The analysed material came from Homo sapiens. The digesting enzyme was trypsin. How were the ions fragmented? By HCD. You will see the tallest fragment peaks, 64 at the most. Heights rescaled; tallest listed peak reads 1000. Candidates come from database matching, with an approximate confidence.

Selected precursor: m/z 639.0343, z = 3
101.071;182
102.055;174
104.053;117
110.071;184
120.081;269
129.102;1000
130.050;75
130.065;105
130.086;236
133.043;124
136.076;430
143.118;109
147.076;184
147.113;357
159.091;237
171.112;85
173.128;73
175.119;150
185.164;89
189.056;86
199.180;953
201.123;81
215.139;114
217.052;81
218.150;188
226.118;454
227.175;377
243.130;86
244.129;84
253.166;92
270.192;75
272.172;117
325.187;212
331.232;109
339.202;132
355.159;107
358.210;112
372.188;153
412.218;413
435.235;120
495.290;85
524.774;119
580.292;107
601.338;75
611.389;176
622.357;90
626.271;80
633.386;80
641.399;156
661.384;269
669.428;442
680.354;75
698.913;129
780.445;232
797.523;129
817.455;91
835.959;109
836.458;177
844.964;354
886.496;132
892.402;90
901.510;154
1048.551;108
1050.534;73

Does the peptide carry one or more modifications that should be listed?
No modifications to list.

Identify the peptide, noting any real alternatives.
* LLEYDKENIKPQILAK 0.99

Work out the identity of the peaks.
101.071 (imm(Q)); 102.055 (imm(E)); 129.102 (y1-H2O); 130.086 (y1-NH3); 136.076 (imm(Y)); 147.113 (y1); 199.180 (a2); 201.123 (y2-NH3); 218.150 (y2); 227.175 (b2); 331.232 (y3); 339.202 (internal PQI); 372.188 (internal KEN); 601.338 (y15³⁺); 641.399 (y11²⁺); 669.428 (y6); 698.913 (y12²⁺); 780.445 (y13²⁺); 797.523 (y7); 835.959 (y14-H2O²⁺); 836.458 (y14-NH3²⁺); 844.964 (y14²⁺); 901.510 (y15²⁺)